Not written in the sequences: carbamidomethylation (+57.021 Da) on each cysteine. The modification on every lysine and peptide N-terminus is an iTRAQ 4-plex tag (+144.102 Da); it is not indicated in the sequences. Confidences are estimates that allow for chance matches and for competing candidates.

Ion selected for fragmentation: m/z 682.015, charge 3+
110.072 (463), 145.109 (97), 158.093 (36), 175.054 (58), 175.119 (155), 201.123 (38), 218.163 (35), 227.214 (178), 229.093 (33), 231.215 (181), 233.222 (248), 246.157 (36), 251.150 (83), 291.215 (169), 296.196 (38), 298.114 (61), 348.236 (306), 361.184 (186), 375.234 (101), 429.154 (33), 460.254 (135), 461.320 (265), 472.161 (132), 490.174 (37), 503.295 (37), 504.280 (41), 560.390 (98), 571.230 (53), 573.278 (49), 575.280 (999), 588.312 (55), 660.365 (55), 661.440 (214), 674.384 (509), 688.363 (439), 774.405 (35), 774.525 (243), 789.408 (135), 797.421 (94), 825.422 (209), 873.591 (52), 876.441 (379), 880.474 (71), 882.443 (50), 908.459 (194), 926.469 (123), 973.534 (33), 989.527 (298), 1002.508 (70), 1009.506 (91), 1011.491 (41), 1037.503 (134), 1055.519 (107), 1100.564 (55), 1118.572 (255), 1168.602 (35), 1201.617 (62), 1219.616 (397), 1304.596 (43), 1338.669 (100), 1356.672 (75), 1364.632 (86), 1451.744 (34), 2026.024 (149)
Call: TDVDLHTELSDGIESLR (0.99)
Modifications: only the fixed ones
Chemical formula: C83[13C]3H142N23[15N]O33
Calculated monoisotopic mass: 2043.0242 Da
Matched intensity: 65%
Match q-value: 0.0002
Observed mass: 2043.023 Da
Residues whose order the peaks leave open: G12-I13, S15-L16
Annotation: 575.280 = b4, 674.384 = y6, 110.072 = Imm-H, 688.363 = b5, 1219.616 = y11, 876.441 = y8, 989.527 = y9, 1118.572 = y10, 825.422 = b6, 908.459 = b7-H2O, 361.184 = b2, 175.119 = y1, 460.254 = b3, 789.408 = y7, 1037.503 = b8-H2O, 926.469 = b7, 1055.519 = b8, 375.234 = y3, 1338.669 = y12-H2O, 145.109 = tag ion, 251.150 = int. LH, 1356.672 = y12, 1201.617 = y11-H2O, 660.365 = a5, 1100.564 = y10-H2O, 504.280 = y4, 201.123 = int. LS, 158.093 = y1-NH3, 246.157 = b1, 218.163 = a1, 1168.602 = b9, 1451.744 = y13-H2O

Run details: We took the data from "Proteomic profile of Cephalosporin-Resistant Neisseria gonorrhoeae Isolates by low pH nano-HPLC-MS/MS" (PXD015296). The biological material was derived from Neisseria gonorrhoeae. Sample conditions: material: cells; medium: GC agar; time: 20 h growth; extract: whole-cell lysate, tryptic peptides; itraq channels: reference strain ATCC 49226 (114) and three cephalosporin-resistant clinical isolates (115, 116, 117). Protein cleavage by trypsin. Instrument | Q Exactive.